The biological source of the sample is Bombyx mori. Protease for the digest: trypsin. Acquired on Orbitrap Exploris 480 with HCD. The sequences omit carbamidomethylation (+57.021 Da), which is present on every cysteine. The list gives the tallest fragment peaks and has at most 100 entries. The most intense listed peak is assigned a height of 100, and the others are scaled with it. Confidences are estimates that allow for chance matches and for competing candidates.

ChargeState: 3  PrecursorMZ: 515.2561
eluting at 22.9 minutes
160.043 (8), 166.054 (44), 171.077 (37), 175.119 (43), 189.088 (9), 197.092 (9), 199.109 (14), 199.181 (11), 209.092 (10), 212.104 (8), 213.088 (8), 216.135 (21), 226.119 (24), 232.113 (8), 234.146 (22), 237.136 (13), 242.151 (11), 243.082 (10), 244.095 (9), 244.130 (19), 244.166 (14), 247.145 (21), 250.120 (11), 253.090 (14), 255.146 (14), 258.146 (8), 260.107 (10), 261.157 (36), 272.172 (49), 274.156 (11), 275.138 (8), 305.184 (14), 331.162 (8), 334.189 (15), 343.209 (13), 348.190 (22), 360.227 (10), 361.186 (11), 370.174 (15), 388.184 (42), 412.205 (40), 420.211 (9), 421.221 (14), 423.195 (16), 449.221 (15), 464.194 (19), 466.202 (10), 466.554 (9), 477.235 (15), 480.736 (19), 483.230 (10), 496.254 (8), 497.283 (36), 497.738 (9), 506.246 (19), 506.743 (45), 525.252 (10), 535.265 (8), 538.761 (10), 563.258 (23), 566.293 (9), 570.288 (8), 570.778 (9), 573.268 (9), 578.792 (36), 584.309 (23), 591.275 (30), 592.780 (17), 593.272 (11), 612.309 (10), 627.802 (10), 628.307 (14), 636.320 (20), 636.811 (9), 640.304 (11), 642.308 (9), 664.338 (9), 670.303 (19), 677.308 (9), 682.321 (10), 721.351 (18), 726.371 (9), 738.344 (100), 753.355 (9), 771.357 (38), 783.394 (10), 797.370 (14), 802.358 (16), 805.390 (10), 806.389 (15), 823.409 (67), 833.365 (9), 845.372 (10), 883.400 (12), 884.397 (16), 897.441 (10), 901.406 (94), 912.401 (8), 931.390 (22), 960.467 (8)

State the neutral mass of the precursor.
Neutral mass = 3 × (m/z − 1.00728) = 1542.746 Da.

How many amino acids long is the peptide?
It contains 14 residues.

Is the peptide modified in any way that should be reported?
No modifications to list.

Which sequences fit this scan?
GSKDPVHPNDHVNK
How sure: 0.90

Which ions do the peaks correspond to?
y2-NH3+ 244.13
b3-H2O+ 255.15
y2+ 261.16
int. SKD 331.16
int. PVH 334.19
y3+ 360.23
b7++ 361.19
b4-H2O+ 370.17
b4+ 388.18
y7++ 412.21
y8++ 480.74
y13+++ 496.25
y4+ 497.28
int. PNDHV 563.26
b6-H2O+ 566.29
y10-NH3++ 570.29
y10++ 578.79
b6+ 584.31
b11++ 592.78
y5+ 612.31
y11-NH3++ 627.80
y11-NH3++ iso1 628.31
y11++ 636.32
b12++ 642.31
b7+ 721.35
y7-H2O+ 805.39
y7-NH3+ 806.39
y7+ 823.41
y8+ 960.47